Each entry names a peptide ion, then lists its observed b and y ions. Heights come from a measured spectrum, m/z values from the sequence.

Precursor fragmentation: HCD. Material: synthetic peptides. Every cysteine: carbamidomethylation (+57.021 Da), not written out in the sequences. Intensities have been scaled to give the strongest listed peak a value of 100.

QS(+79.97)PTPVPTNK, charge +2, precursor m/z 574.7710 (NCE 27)
147.113 7 y1
261.156 7 y2
296.064 16 b2
328.192 4 y6²⁺
362.203 4 y3
427.243 7 y8²⁺
459.256 100 y4
494.165 2 b4
558.325 3 y5
655.377 58 y6
690.286 7 b6
756.425 5 y7
853.478 25 y8

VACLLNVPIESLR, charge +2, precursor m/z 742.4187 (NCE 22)
171.113 2 b2
175.119 3 y1
288.203 2 y2
331.143 29 b3
375.235 7 y3
444.228 21 b4
504.278 4 y4
557.312 26 b5
617.362 1 y5
657.366 25 y11²⁺
671.354 13 b6
692.884 3 y12²⁺
714.414 100 y6
770.423 31 b7
813.483 17 y7
927.526 36 y8
1040.610 19 y9
1153.694 7 y10
1313.725 1 y11

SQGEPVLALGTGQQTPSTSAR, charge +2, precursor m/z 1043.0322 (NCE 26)
175.119 6 y1
216.098 15 b2
246.156 4 y2
273.119 7 b3
333.188 9 y3
402.162 26 b4
434.236 4 y4
499.215 2 b5
521.268 3 y5
598.283 26 b6
618.321 69 y6
711.367 29 b7
719.368 25 y7
744.394 3 y15²⁺
782.404 36 b8
842.455 94 y17²⁺
847.427 16 y8
895.488 44 b9
906.976 3 y18²⁺
935.487 16 y19²⁺
952.510 9 b10
975.485 9 y9
999.516 2 y20²⁺
1032.507 32 y10
1053.557 10 b11
1110.579 3 b12
1133.555 20 y11
1190.576 100 y12
1238.638 4 b13
1303.660 50 y13
1366.696 6 b14
1374.697 47 y14
1467.744 9 b15
1487.781 21 y15
1683.902 12 y17

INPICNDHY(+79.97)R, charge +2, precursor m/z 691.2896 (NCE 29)
175.119 1 y1
228.134 14 b2
325.187 5 b3
418.149 3 y2
472.658 10 y6²⁺
529.200 7 y7²⁺
555.208 10 y3
577.726 100 y8²⁺
634.748 15 y9²⁺
670.234 3 y4
784.277 7 y5
944.308 23 y6
1057.392 5 y7
1154.445 20 y8

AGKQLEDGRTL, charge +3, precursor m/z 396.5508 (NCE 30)
129.066 9 b2
132.102 3 y1
233.150 5 y2
257.161 9 b3
314.177 13 b6²⁺
385.219 27 b4
389.251 2 y3
446.272 60 y4
498.303 20 b5
530.293 6 y9²⁺
558.804 17 y10²⁺
561.299 100 y5
690.342 31 y6
803.426 19 y7
931.484 12 y8

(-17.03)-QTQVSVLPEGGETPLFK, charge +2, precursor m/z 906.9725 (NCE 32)
147.113 7 y1
213.087 3 b2
294.181 14 y2
341.146 100 b3
407.265 2 y3
440.214 72 b4
504.318 58 y4
527.246 23 b5
537.777 7 y10²⁺
594.319 2 y11²⁺
605.366 14 y5
626.314 4 b6
734.408 1 y6
739.398 1 b7
791.430 3 y7
848.451 12 y8
977.494 4 y9
1074.547 92 y10
1187.631 30 y11
1286.699 4 y12
1373.731 8 y13

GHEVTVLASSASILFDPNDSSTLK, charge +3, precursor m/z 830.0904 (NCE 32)
147.113 12 y1
195.088 8 b2
324.130 11 b3
368.703 14 b7²⁺
404.222 14 b8²⁺
423.199 10 b4
431.219 7 y8²⁺
448.277 6 y4
524.246 12 b5
535.309 17 y5
623.315 26 b6
650.336 6 y6
683.372 7 b14²⁺
736.399 27 b7
764.378 9 y7
807.436 40 b8
861.431 100 y8
894.468 15 b9
976.458 37 y9
1052.537 6 b11
1123.527 67 y10
1139.569 12 b12
1236.611 38 y11

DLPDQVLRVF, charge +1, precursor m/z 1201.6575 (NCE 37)
229.118 6 b2
265.155 5 y2
326.171 6 b3
421.256 12 y3
534.340 12 y4
569.257 12 b5
633.408 6 y5
668.325 16 b6
761.467 100 y6
876.494 8 y7
937.510 26 b8
973.547 14 y8
1036.579 5 b9
1086.631 94 y9

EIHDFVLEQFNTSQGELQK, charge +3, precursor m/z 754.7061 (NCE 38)
147.113 18 y1
243.134 13 b2
259.153 3 y4²⁺
275.171 16 y2
371.182 8 b6²⁺
380.193 28 b3
388.255 24 y3
495.220 43 b4
517.298 9 y4
574.320 39 y5
642.288 74 b5
702.378 12 y6
741.357 100 b6
789.410 34 y7
854.441 39 b7
890.458 20 y8
983.483 21 b8
1004.501 22 y9
1111.542 12 b9
1151.569 9 y10

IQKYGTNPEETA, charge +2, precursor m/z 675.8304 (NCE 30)
191.103 99 y2
242.150 100 b2
320.145 14 y3
370.245 12 b3
451.740 7 b8²⁺
516.261 23 b9²⁺
533.308 20 b4
546.241 75 y5
580.783 21 b10²⁺
590.330 6 b5
619.288 8 y11²⁺
631.307 13 b11²⁺
691.377 13 b6
805.420 56 b7
981.416 7 y9
1031.516 31 b9
1109.511 71 y10
1160.558 33 b10
1237.570 9 y11

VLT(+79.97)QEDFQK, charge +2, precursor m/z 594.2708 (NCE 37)
147.113 66 y1
213.160 51 b2
275.171 38 y2
394.174 8 b3
422.240 81 y3
537.267 79 y4
666.309 100 y5
794.368 59 y6